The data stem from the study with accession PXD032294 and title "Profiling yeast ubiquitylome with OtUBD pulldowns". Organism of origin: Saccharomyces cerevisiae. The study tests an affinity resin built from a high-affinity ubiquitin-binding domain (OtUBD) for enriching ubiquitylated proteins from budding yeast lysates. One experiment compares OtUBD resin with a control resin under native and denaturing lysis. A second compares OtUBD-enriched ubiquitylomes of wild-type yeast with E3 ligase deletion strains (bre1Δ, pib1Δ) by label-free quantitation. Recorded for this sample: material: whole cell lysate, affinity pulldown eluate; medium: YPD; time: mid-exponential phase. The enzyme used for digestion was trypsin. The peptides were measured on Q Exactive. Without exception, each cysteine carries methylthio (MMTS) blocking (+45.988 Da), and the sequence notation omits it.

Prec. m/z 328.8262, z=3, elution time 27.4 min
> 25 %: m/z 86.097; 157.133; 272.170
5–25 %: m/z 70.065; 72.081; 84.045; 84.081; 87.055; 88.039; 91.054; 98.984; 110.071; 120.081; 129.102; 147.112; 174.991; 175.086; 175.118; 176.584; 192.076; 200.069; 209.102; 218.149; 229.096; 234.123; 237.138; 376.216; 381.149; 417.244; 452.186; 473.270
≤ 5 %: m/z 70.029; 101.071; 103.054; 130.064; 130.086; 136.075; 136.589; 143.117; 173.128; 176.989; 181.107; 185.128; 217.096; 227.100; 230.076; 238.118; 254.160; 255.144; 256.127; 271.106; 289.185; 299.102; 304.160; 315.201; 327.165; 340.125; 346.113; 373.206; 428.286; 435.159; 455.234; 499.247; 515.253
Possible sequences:
1. NFAHQDPR, 85%
Elemental formula: C42H61N15O13; Calculated mass: 983.4573 Da; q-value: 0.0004; Organism: Saccharomyces cerevisiae; Neutral mass: 983.457 Da
Peak identities: 175.118 [y1] | 272.170 [y2] | 136.589 [y2++] | 515.253 [y4] | 254.160 [y2-H2O] | 255.144 [y2-NH3] | 227.100 [b4-NH3++] | 87.055 [a1] | 234.123 [a2] | 381.149 [int(HQD)] | 452.186 [int(AHQD)] | 70.065 [P immonium] | 84.045 [Q-NH3 immonium] | 88.039 [D immonium] | 101.071 [Q immonium] | 110.071 [H immonium] | 120.081 [F immonium]